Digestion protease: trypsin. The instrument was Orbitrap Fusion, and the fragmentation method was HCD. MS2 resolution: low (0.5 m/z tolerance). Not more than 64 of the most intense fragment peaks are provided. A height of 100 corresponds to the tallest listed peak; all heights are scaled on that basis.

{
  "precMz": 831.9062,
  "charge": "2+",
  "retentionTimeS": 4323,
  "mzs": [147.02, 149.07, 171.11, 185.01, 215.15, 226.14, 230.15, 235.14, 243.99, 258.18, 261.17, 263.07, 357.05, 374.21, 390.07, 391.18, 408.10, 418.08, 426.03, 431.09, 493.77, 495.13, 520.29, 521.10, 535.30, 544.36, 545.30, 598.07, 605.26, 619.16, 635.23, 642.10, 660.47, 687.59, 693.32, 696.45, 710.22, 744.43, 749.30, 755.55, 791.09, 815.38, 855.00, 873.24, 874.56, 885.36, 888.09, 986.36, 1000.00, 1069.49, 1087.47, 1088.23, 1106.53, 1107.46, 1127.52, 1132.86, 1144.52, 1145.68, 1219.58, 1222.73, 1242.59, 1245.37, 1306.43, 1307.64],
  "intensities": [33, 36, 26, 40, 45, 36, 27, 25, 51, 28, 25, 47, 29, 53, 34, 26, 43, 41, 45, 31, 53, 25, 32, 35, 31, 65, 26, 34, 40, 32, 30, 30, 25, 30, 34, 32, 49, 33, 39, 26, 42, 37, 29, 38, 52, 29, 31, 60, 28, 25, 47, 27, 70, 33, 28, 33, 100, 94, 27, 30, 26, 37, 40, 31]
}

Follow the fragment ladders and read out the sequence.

Precursor at m/z 831.9062 and 2+, hence neutral mass 1661.798 Da.

The y ladder begins at 19.018 (water plus a proton) and is read from the C-terminus:
y1 147.02: +128.00 = K/Q
y2 261.17: +114.15 = N
y3 408.10: +146.93 = tentatively F, or M(+15.99)
y4 521.10: +113.00 = L/I
y5 635.23: +114.13 = N
y6 749.30: +114.07 = N
y ion 1106.53: +357.23 = an unread stretch
y ion 1219.58: +113.05 = L/I
y ion 1306.43: +86.85 = S
What is left from the last y ion to MH+: 356.38 = an unread stretch

Here is the b series, read from the N-terminus and starting from a proton (1.007):
b2 243.99: +242.98 = a gap that may be D + K/Q, or E + N, or G + W, or R + S (this step gives no order)
b3 357.05: +113.06 = L/I
b ion 815.38: +458.33 = an unread stretch

Across the two ladders, b 815.38 to the complement of y 1106.53: 258.10 = tentatively E + E
Across the two ladders, b 815.38 to the complement of y 749.30: 99.13 = V

Putting the steps together: [242.98]LSL[258.10]VNNL[146.93]N(K/Q). This is not a full sequence. L = Leu or Ile.

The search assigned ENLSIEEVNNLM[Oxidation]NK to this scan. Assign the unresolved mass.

- EN: calculated 243.086, observed 242.98
- EE: calculated 258.085, observed 258.10
- M[Oxidation]: calculated 147.035, observed 146.93
Calculated mass 1661.793 Da; observed 1661.798 Da.

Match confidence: confident
Assignments:
147.02,y1
243.99,b2
261.17,y2
357.05,b3
390.07,y3-H2O
408.10,y3
521.10,y4
635.23,y5
710.22,y12++
749.30,y6
815.38,b7
1106.53,y9
1107.46,y9 isotope
1219.58,y10
1306.43,y11